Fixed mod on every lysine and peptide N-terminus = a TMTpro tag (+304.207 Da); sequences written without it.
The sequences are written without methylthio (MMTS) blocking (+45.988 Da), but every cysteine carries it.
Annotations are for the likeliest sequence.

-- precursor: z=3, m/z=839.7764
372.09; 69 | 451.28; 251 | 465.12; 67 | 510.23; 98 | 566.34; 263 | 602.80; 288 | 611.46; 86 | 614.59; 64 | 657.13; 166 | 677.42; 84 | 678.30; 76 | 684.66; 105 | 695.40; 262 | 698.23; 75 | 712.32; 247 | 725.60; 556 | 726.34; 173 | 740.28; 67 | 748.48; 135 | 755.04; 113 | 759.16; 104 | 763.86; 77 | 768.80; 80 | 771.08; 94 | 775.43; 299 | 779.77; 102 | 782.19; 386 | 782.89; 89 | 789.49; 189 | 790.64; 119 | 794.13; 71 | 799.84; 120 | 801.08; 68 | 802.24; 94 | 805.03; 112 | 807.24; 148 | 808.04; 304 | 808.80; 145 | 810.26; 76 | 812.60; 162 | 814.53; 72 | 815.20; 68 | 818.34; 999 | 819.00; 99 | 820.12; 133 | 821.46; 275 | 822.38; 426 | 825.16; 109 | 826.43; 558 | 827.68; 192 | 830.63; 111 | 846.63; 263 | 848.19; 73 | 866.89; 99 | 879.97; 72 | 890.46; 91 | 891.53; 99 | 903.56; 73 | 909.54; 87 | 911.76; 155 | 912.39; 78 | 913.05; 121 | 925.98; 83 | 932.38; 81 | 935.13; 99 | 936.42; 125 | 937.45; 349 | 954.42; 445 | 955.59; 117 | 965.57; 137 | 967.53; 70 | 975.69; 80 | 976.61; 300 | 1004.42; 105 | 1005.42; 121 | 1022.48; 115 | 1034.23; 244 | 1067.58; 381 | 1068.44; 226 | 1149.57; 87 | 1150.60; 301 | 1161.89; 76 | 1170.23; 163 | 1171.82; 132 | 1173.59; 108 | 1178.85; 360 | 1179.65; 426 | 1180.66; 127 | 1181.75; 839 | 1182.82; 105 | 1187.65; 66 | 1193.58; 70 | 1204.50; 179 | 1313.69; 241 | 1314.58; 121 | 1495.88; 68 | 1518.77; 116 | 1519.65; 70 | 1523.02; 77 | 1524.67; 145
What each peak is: 451.28 -> y1+, 566.34 -> y2+, 695.40 -> y3+, 826.43 -> y4+, 954.42 -> y5+, 1067.58 -> y6+, 1204.50 -> y7+, 602.80 -> y7++, 684.66 -> y8++, 1495.88 -> y9+, 748.48 -> y9++, 805.03 -> y10++, 822.38 -> b5+, 909.54 -> b6+, 1022.48 -> b7+, 1150.60 -> b8+, 1313.69 -> b9+, 725.60 -> b10++, 782.19 -> b11++, 846.63 -> b12++, 976.61 -> b14++, 1034.23 -> b15++, 677.42 -> y3-H2O+, 937.45 -> y5-NH3+, 1187.65 -> y7-NH3+, 967.53 -> b14-H2O++, 955.59 -> y5+ iso1, 1068.44 -> y6+ iso1, 1314.58 -> b9+ iso1
Call: TLSTDSIQYHLQMEDK [99%]
Modifications: only the fixed ones
Molecular formula: C97[13C]14H179N23[15N]4O36S
Theoretical neutral mass: 2516.3078 Da
Precursor error: -0.2 ppm
Share of listed intensity explained: 40%
Backbone bonds with an ion: 11 of 15
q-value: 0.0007
Protein: Fibronectin type-III domain-containing protein 3A (FNDC3A, Q9Y2H6)
Organism: Homo sapiens
Neutral mass: 2516.307 Da
Residues whose order the peaks leave open: T1-D5

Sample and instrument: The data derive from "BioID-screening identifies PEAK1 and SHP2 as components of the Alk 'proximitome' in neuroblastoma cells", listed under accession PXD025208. The material is from Homo sapiens. Conditions of this sample: strain: neuroblastoma cell line expressing inducible ALK-BirA*; material: cells; extract: streptavidin pull-down of biotinylated proteins. Protease for the digest: trypsin. Fragmentation by CID; spectra measured on Orbitrap Fusion Lumos. Fragment tolerance: 0.5 m/z.